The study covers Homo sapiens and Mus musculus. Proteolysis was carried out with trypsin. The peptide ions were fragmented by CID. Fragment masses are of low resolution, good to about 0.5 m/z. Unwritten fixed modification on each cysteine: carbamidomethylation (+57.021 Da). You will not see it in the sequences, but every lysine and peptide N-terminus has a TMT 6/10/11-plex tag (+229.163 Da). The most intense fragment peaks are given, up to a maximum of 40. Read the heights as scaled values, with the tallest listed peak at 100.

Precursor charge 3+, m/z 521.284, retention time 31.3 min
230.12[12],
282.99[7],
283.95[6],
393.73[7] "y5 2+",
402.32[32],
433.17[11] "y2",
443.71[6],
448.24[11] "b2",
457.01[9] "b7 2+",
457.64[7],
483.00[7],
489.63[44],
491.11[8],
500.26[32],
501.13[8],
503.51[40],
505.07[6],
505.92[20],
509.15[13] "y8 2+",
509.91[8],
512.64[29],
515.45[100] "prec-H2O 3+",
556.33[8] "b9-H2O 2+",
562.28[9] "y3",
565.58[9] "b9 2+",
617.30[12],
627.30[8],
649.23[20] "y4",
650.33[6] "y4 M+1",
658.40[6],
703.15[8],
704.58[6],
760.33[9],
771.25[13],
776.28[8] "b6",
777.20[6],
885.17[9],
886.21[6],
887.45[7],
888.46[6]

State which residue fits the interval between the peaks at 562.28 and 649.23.
The match is serine (S): gap 86.95, residue mass 87.03.

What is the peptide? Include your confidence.
FAPGSSHSEGK
Probability correct: 0.98
Competing matches: n/a

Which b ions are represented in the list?
b2, b6, b7 and b9.